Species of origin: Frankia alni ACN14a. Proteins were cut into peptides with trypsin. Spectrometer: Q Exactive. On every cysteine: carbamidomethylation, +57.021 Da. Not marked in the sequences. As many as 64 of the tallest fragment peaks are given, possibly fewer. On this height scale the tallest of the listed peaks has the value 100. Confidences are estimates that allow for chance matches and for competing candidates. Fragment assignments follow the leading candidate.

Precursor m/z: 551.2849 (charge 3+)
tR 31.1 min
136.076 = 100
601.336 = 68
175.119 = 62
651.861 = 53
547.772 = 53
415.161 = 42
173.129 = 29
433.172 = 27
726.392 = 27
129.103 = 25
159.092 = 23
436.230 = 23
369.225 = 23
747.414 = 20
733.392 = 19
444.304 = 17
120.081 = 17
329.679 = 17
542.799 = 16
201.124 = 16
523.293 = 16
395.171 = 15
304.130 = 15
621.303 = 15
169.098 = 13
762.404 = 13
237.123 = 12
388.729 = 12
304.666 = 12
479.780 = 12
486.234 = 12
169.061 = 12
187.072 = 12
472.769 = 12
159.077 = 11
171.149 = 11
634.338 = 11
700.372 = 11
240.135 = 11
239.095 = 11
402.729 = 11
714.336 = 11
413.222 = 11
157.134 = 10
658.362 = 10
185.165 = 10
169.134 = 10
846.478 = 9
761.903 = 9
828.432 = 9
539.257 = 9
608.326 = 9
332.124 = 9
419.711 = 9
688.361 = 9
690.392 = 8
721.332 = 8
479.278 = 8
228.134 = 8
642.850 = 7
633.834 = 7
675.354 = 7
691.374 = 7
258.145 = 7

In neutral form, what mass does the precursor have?
Neutral mass = 3 × (m/z − 1.00728) = 1650.833 Da.

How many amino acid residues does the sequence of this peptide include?
15 residues long.

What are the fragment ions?
175.119: y1; 444.304: y3; 472.769: y8++; 523.293: y9++; 601.336: y11++; 651.861: y12++; 733.392: y13++; 761.903: y14++; 187.072: b2; 700.372: y6-NH3; 828.432: y7-NH3; 542.799: y10-H2O++; 642.850: y12-H2O++; 169.061: b2-H2O; 332.124: b3-H2O; 433.172: b4-H2O; 159.077: a2; 173.129: TV-CO internal; 201.124: TV internal; 228.134: VQ internal; 240.135: TVG-H2O internal; 258.145: TVG internal; 136.076: imm(Y); 762.404: y14++ isotope

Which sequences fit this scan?
EGYTVGTVQASDLRR
Est. probability: 0.99

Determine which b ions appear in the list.
b2.

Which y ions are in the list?
y1, y3, y8, y9, y11, y12, y13 and y14.